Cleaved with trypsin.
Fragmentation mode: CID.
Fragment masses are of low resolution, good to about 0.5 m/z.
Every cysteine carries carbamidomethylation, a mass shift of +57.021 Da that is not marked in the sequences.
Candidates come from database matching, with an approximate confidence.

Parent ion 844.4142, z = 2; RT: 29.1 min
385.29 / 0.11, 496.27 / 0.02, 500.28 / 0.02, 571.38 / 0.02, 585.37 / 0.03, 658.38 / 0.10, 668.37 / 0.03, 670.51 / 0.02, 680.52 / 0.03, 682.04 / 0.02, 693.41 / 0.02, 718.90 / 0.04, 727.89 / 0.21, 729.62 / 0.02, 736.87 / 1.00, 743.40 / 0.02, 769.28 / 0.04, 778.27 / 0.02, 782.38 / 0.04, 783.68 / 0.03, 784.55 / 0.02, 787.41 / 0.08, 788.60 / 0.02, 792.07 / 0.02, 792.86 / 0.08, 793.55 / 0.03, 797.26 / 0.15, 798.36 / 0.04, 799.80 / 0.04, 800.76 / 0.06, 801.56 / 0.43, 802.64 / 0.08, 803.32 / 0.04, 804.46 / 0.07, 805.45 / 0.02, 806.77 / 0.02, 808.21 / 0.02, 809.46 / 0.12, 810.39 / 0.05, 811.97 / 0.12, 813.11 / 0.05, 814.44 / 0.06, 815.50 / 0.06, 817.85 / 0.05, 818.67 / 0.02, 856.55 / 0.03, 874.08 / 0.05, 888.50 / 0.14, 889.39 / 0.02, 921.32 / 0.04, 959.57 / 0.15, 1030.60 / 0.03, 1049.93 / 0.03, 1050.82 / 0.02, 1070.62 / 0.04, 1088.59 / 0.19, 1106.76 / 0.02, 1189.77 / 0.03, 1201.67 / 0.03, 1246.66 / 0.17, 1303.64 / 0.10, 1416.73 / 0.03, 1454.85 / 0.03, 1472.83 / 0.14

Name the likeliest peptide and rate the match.
1) SKPEGTEATESADLPR	near certain

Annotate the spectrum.
736.87: y14++ | 727.89: y14-H2O++ | 1088.59: y10 | 1246.66: y12 | 959.57: y9 | 1472.83: y14 | 888.50: y8 | 385.29: y3 | 1303.64: b13 | 658.38: y6 | 787.41: y7 | 1070.62: y10-H2O | 782.38: b8-H2O | 1416.73: b14 | 1189.77: y11 | 1030.60: b10 | 788.60: y7 iso1 | 500.28: y4 | 571.38: y5 | 889.39: y8 iso1

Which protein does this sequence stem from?
Voltage-dependent N-type calcium channel subunit alpha-1B (Cacna1b, O55017, Mus musculus), residues 834 to 849.

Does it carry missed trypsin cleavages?
There are none.

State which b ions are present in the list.
b10, b13 and b14.

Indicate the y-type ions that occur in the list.
y3, y4, y5, y6, y7, y8, y9, y10, y11, y12 and y14.